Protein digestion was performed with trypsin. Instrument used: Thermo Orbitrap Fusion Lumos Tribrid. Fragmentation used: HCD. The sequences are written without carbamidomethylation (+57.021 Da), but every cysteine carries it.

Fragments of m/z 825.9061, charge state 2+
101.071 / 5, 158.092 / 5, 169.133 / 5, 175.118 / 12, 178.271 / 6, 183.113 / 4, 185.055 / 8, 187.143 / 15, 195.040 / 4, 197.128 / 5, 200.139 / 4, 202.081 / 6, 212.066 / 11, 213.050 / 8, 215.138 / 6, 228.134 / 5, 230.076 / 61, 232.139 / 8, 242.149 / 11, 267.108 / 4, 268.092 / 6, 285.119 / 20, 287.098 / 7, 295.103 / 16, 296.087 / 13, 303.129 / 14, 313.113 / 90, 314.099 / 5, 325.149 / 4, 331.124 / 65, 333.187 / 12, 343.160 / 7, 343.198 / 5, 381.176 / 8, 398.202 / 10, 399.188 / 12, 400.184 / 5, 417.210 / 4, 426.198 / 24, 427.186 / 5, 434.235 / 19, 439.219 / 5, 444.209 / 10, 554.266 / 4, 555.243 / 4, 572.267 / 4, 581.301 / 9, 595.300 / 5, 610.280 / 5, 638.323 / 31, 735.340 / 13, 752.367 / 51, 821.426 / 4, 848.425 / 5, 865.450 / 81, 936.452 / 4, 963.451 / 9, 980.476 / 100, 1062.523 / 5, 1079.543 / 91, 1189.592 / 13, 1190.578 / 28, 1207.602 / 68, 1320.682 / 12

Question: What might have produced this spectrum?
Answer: DNTLQVDINGFTTGR - 0.99

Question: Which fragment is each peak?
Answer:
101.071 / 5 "imm Q", 158.092 / 5 "y1-NH3", 169.133 / 5 "none", 175.118 / 12 "y1", 178.271 / 6 "none", 183.113 / 4 "none", 185.055 / 8 "none", 187.143 / 15 "internal-TL-CO", 195.040 / 4 "none", 197.128 / 5 "internal-TL-H2O", 200.139 / 4 "internal-QV-CO", 202.081 / 6 "a2", 212.066 / 11 "b2-H2O", 213.050 / 8 "b2-NH3", 215.138 / 6 "internal-TL", 228.134 / 5 "internal-QV", 230.076 / 61 "b2", 232.139 / 8 "y2", 242.149 / 11 "internal-LQ", 267.108 / 4 "none", 268.092 / 6 "none", 285.119 / 20 "none", 287.098 / 7 "none", 295.103 / 16 "none", 296.087 / 13 "none", 303.129 / 14 "a3", 313.113 / 90 "b3-H2O", 314.099 / 5 "b3-NH3", 325.149 / 4 "none", 331.124 / 65 "b3", 333.187 / 12 "y3", 343.160 / 7 "internal-QVD", 343.198 / 5 "internal-TLQ", 381.176 / 8 "none", 398.202 / 10 "none", 399.188 / 12 "none", 400.184 / 5 "internal-DING", 417.210 / 4 "y4-NH3", 426.198 / 24 "b4-H2O", 427.186 / 5 "none", 434.235 / 19 "y4", 439.219 / 5 "none", 444.209 / 10 "b4", 554.266 / 4 "none", 555.243 / 4 "b5-NH3", 572.267 / 4 "b5", 581.301 / 9 "y5", 595.300 / 5 "y11-H2O^2", 610.280 / 5 "none", 638.323 / 31 "y6", 735.340 / 13 "y7-NH3", 752.367 / 51 "y7", 821.426 / 4 "none", 848.425 / 5 "y8-NH3", 865.450 / 81 "y8", 936.452 / 4 "none", 963.451 / 9 "y9-NH3", 980.476 / 100 "y9", 1062.523 / 5 "y10-NH3", 1079.543 / 91 "y10", 1189.592 / 13 "y11-H2O", 1190.578 / 28 "y11-NH3", 1207.602 / 68 "y11", 1320.682 / 12 "y12"

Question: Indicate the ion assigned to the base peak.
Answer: That peak, m/z 980.476, is y9: the last 9 residues (DINGFTTGR), charge 1+.

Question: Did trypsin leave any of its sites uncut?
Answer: No missed sites.

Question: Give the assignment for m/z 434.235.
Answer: You are looking at y4 at m/z 434.235, which corresponds to the last 4 residues (TTGR), charge 1+.

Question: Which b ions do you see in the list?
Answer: b2, b3, b4 and b5.